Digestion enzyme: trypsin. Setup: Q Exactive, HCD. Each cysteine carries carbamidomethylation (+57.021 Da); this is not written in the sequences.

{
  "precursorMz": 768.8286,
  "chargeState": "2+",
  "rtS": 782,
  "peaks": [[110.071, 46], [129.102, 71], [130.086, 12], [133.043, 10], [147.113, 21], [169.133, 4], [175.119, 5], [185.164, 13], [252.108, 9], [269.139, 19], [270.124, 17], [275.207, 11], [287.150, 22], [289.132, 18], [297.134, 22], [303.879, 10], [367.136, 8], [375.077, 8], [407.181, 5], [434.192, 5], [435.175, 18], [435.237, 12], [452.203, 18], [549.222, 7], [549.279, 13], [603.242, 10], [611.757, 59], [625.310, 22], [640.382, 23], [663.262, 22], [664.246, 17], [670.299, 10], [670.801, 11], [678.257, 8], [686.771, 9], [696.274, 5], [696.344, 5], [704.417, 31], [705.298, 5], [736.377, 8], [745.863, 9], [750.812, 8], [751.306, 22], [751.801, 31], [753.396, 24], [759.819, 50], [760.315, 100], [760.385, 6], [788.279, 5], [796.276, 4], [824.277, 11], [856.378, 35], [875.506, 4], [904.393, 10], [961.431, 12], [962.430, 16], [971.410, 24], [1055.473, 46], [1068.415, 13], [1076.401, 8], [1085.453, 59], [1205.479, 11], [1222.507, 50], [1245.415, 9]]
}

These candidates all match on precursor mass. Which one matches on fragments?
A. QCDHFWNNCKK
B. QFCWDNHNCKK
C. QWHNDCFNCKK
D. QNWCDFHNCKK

C - QWHNDCFNCKK. Number of matched b and y ions: 4 for A, 4 for B, 11 for C and 4 for D.

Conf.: high, 99%
Annotated peaks:
110.071 H immonium
129.102 y1-H2O
130.086 y1-NH3
133.043 C(cam) immonium
147.113 y1
252.108 int(HN)
275.207 y2
287.150 a2
289.132 int(CK)
297.134 b2-H2O
367.136 int(HND)
434.192 b3-H2O
435.175 b3-NH3
435.237 y3
452.203 b3
549.222 b4-NH3
549.279 y4
603.242 y9-NH3++
611.757 y9++
663.262 b5-H2O
664.246 b5-NH3
686.771 b10-H2O++
696.344 y5
759.819 precursor-H2O++
760.315 precursor-NH3++
824.277 b6-NH3
856.378 y6
971.410 y7
1068.415 y8-NH3
1085.453 y8
1205.479 y9-NH3
1222.507 y9
1245.415 b9-NH3